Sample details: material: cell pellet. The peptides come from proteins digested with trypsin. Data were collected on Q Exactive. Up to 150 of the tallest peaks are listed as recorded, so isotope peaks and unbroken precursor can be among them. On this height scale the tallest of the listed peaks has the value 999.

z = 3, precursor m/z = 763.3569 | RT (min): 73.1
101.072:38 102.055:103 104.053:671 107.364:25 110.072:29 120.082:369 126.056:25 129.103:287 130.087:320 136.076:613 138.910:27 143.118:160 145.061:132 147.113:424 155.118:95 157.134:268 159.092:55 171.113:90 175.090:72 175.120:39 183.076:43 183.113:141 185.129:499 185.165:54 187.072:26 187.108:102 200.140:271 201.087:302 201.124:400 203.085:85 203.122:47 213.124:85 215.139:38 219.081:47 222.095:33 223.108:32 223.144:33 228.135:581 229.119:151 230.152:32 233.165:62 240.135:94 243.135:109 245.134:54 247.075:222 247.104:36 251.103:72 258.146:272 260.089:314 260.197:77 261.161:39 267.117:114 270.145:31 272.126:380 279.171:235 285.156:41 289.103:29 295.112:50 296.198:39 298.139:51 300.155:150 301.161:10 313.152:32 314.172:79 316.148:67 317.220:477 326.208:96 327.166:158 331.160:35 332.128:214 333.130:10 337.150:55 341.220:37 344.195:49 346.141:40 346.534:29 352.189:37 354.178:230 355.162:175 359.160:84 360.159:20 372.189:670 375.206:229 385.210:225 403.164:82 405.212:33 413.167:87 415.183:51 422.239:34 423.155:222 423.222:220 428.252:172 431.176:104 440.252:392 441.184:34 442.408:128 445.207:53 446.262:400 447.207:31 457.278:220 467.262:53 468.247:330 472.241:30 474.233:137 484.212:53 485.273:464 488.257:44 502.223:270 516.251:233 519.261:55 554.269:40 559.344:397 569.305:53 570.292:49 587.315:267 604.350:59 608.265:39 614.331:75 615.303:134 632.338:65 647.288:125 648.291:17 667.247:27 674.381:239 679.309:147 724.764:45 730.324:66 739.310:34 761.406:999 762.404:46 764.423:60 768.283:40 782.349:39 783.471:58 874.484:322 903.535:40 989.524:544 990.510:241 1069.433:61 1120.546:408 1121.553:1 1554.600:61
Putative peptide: LAEAMMYSGDVMDLSDIEGIK
Estimated confidence: firm, 99%
Mods: none; Molecular formula: C97H158N22O35S3; Error: +2.9 ppm; Cleavages seen: 16 of 20; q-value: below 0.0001; Protein: thymidine phosphorylase (FUT82_12420, A0AAE6IV10); Location: 58-78; Neutral mass: 2287.049 Da; Residues the ladder does not order: L1-A2, Y7-D10
Fragment annotation: y1 at 147.11; y2 at 260.20; y3 at 317.22; y4 at 446.26; y5 at 559.34; y6 at 674.38; y7 at 761.41; y8 at 874.48; y9 at 989.52; y10 at 1120.55; b2 at 185.13; b3 at 314.17; b4 at 385.21; b5 at 516.25; b6 at 647.29; b10 at 1069.43; y1-H2O at 129.10; y1-NH3 at 130.09; y4-H2O at 428.25; a2 at 157.13; a5 at 488.26; internal SGD at 260.09; internal AEA at 272.13; internal DLS-H2O at 298.14; internal IEG at 300.16; internal DLS at 316.15; internal EAM at 332.13; internal DVM at 346.14; internal SGDV at 359.16; internal MDL at 360.16; internal AEAM at 403.16; internal DIEG at 415.18; internal YSGD at 423.16; internal DLSD at 431.18; imm. E at 102.06; imm. M at 104.05; imm. Y at 136.08; internal IEG iso1 at 301.16; internal EAM iso1 at 333.13; b6 iso1 at 648.29; y7 iso1 at 762.40; y10 iso1 at 1121.55